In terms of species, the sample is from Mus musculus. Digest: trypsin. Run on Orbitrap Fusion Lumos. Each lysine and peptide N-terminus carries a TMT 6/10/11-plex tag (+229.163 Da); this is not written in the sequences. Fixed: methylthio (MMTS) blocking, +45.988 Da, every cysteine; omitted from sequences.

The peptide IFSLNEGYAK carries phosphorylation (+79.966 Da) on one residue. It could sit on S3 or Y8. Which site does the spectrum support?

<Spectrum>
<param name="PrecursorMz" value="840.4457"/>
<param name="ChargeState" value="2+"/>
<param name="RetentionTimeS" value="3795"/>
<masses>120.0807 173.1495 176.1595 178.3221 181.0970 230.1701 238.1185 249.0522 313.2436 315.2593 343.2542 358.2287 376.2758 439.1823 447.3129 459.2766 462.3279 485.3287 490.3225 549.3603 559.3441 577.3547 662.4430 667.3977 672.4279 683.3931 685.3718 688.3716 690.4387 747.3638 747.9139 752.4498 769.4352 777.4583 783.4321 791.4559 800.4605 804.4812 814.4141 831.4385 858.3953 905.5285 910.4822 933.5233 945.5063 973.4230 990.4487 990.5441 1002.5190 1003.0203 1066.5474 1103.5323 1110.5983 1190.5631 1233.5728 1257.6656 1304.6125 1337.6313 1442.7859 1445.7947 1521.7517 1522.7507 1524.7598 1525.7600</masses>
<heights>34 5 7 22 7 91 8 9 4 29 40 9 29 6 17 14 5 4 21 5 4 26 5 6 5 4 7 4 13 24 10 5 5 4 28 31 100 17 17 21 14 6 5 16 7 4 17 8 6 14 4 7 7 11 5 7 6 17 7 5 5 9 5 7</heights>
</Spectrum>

Site assignment: Y8 (IFSLNEGY[Phospho]AK). Y8, not S3, is consistent with b3 at 577.3547, y4 at 747.3638 and b5 at 804.4812.

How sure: 99%
Peaks accounted for: immonium F = 120.08, intact tag = 230.17, a1 = 315.26, b1 = 343.25, y1 = 376.28, y2 = 447.31, a2 = 462.33, b2 = 490.32, a3 = 549.36, b3-H2O = 559.34, b3 = 577.35, a4 = 662.44, b4-H2O = 672.43, b4 = 690.44, y4 = 747.36, prec-H3PO4++ = 791.46, b5 = 804.48, prec-H2O++ = 831.44, y5-H2O = 858.40, a6 = 905.53, b6 = 933.52, y6-NH3 = 973.42, y6 = 990.45, b7 = 990.54, y7 = 1103.53, y8 = 1190.56, b8 = 1233.57, b9 = 1304.61, y9 = 1337.63